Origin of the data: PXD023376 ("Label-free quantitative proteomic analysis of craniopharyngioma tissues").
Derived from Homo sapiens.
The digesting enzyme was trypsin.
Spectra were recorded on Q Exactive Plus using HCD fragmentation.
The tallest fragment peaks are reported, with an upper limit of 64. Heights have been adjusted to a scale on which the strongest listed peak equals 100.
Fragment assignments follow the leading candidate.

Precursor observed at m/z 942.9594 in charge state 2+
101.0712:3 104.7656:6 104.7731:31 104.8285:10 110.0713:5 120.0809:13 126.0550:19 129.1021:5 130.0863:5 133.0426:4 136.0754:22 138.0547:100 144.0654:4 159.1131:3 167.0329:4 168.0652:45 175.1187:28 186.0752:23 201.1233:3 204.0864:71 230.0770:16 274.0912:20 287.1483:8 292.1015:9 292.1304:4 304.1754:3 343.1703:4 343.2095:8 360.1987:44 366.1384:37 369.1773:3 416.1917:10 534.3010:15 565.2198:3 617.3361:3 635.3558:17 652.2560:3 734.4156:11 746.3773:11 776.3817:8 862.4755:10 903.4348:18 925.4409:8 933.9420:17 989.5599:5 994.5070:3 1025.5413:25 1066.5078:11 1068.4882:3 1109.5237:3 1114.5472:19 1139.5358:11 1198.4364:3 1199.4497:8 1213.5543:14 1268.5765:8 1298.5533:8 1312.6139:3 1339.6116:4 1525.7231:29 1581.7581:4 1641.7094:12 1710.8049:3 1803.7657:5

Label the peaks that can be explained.
175.1187 = y1 +R; 360.1987 = y3 +AN; 776.3817 = y7; 1068.4882 = y9 +YE; 1139.5358 = y10 +A; 1268.5765 = y11 +E; 1339.6116 = y12 +A; 1581.7581 = y14 +EI; 304.1754 = b2 +FR; 617.3361 = b5 +EIA; 746.3773 = b6 +E; 1109.5237 = b9 +AYE; 1525.7231 = b13; 1710.8049 = b15 +AN; 343.1703 = y3-NH3; 287.1483 = b2-NH3; 416.1917 = b3-NH3; 933.9420 = p-H2O^2; 120.0809 = imm. F; 136.0754 = imm. Y

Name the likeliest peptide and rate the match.
FREIAEAYETLSDANR
Reliability: confident